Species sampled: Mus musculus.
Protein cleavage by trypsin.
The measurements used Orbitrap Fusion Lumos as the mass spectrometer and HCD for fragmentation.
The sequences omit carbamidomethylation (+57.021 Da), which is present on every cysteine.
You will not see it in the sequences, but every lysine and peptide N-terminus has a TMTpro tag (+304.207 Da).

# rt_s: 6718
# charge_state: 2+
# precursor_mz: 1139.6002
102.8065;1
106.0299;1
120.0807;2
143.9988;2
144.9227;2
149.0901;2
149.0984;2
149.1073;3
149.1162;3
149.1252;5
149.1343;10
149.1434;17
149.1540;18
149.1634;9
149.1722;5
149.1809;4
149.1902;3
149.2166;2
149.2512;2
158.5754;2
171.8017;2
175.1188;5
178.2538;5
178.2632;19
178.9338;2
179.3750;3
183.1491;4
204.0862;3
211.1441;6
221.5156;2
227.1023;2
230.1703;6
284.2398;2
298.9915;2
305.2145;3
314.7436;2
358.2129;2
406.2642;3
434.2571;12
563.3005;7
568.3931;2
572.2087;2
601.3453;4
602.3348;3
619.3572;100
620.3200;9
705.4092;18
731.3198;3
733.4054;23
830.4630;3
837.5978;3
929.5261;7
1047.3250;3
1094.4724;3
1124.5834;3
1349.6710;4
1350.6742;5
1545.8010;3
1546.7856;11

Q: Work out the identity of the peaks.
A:
m/z 175.1188: y1 +R
m/z 619.3572: y5
m/z 1349.6710: y11
m/z 1545.8010: y13 +PV
m/z 434.2571: b1 +E
m/z 563.3005: b2 +E
m/z 620.3200: b3 +G
m/z 733.4054: b4 +L
m/z 830.4630: b5 +P
m/z 929.5261: b6 +V
m/z 601.3453: y5-18
m/z 602.3348: y5-17
m/z 406.2642: a1
m/z 705.4092: a4
m/z 183.1491: int(LP-28)
m/z 211.1441: int(LP)
m/z 227.1023: int(PE)
m/z 358.2129: int(PLF)
m/z 731.3198: int(PELFED)
m/z 120.0807: Imm-F
m/z 305.2145: cleaved tag
m/z 1350.6742: y11 M+1

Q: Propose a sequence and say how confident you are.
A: EEGLPVPELFEDPLFSR - high, 99%